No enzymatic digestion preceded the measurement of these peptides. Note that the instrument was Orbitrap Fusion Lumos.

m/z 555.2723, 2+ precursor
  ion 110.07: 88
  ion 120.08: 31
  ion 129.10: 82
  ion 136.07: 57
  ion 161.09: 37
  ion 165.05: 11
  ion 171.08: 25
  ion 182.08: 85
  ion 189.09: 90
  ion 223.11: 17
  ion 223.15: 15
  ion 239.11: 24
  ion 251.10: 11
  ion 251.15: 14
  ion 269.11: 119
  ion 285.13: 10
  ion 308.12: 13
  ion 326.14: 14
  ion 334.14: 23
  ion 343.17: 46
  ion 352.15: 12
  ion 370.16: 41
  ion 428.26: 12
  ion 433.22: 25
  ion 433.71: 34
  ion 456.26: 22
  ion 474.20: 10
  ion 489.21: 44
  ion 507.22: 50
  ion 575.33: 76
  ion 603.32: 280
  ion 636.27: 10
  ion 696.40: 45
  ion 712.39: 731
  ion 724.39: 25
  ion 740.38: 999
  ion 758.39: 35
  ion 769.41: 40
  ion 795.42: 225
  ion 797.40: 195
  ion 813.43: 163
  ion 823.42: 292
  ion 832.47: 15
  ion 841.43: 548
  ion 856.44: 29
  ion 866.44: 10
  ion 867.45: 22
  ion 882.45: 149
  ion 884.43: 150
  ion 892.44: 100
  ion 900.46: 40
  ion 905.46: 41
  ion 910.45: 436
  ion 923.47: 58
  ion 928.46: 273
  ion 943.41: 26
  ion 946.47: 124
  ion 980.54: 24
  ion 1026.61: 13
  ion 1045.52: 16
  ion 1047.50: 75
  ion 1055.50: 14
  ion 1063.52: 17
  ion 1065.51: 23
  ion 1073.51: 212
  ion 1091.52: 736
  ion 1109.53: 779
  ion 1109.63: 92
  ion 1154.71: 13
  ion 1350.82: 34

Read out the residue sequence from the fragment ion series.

Given a precursor m/z of 555.2723 and a charge of 2+, the neutral mass equals 1108.530 Da.

Start at 19.018 (water plus a proton) and follow the y series from the C-terminus:
y1 182.08: +163.06 = Y
y2 269.11: +87.03 = S
y3 370.16: +101.05 = T
y4 507.22: +137.06 = H
y? 923.47: +416.25 = an unassigned stretch
Last y -> MH+ (whole peptide): 186.07 = possibly W, or A + D, or E + G (order not shown)

We read the b series from the N-terminus, starting from a proton (1.007):
b? 343.17: +342.16 = possibly R + W (order not shown)
b? 456.26: +113.09 = L/I
b? 603.32: +147.06 = F
b? 740.38: +137.06 = H
b? 841.43: +101.05 = T
b? 928.46: +87.03 = S
Beyond the last b ion, up to the whole peptide (MH+, less water): 163.07 = Y

From b 343.17, y 923.47 and the neutral mass: 156.10 = R

These singly charged ions give only part of the sequence: <gap 186.07>RLFHTSY. Mass does not tell L from I, so L stands for either.

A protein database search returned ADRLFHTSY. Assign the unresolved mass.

186.07 = AD (calculated 186.064)
Its calculated mass is 1108.530 Da, and the precursor gives 1108.530.

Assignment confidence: high, 99%
Labelled peaks:
182.08 → y1 +Y
269.11 → y2 +S
370.16 → y3 +T
507.22 → y4 +H
923.47 → y7 +RLF
343.17 → b3 +ADR
456.26 → b4 +L
603.32 → b5 +F
740.38 → b6 +H
841.43 → b7 +T
928.46 → b8 +S
251.10 → y2-H2O
352.15 → y3-H2O
489.21 → y4-H2O
636.27 → y5-H2O
905.46 → y7-H2O
326.14 → b3-NH3
823.42 → b7-H2O
910.45 → b8-H2O
428.26 → a4
575.33 → a5
712.39 → a6
813.43 → a7
900.46 → a8
1109.53 → precursor
161.09 → int(TS-CO)
171.08 → int(TS-H2O)
189.09 → int(TS)
239.11 → int(HT)
285.13 → int(FH)
110.07 → H immonium
120.08 → F immonium
136.07 → Y immonium